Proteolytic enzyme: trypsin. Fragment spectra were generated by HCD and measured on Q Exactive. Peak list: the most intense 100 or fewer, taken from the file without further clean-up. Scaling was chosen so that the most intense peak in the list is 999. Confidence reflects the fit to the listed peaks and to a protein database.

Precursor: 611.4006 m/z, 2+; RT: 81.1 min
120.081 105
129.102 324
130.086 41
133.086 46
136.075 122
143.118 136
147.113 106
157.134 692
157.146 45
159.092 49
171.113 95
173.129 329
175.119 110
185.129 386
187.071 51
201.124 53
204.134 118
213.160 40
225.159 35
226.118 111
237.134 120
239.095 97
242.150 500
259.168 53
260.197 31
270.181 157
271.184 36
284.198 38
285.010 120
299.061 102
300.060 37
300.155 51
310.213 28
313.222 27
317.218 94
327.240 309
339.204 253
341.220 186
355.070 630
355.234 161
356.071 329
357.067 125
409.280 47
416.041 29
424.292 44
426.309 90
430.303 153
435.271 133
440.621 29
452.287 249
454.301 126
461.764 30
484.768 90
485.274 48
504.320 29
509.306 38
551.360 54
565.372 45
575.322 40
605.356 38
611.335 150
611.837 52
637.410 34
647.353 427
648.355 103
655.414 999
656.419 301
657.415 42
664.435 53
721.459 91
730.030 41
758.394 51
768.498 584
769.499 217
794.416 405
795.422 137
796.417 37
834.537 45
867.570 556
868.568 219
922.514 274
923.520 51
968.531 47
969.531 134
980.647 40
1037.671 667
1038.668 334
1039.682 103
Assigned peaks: 147.113 is y1+ | 204.134 is y2+ | 317.218 is y3+ | 430.303 is y4+ | 655.414 is y6+ | 768.498 is y7+ | 867.570 is y8+ | 980.647 is y9+ | 1037.671 is y10+ | 185.129 is b2+ | 242.150 is b3+ | 355.234 is b4+ | 454.301 is b5+ | 664.435 is b7+ | 129.102 is y1-H2O+ | 130.086 is y1-NH3+ | 157.134 is a2+ | 327.240 is a4+ | 426.309 is a5+ | 143.118 is int(IG-CO) | 171.113 is int(IG) | 213.160 is int(LV) | 226.118 is int(PQ) | 270.181 is int(GLV) | 284.198 is int(IGL) | 310.213 is int(VLP) | 339.204 is int(LPQ) | 452.287 is int(LPQL) | 509.306 is int(PQLLG) | 271.184 is int(GLV) iso1 | 656.419 is y6+ iso1 | 769.499 is y7+ iso1 | 868.568 is y8+ iso1 | 1038.668 is y10+ iso1
Top hit: AIGLVLPQLLGK, 0.99
Mods: none
Formula: C58H104N14O14
Calculated mass: 1220.7856 Da
Mass error: +0.8 ppm
Bonds covered: 10 of 11
Measured neutral mass: 1220.787 Da
Further peaks fit a co-eluting peptide: DAIKFPDFIR [z=2] - 175.119 is y1+ | 187.071 is b2+ | 300.155 is b3+ | 435.271 is y3+ | 575.322 is b5+ | 647.353 is y5+ | 794.416 is y6+ | 922.514 is y7+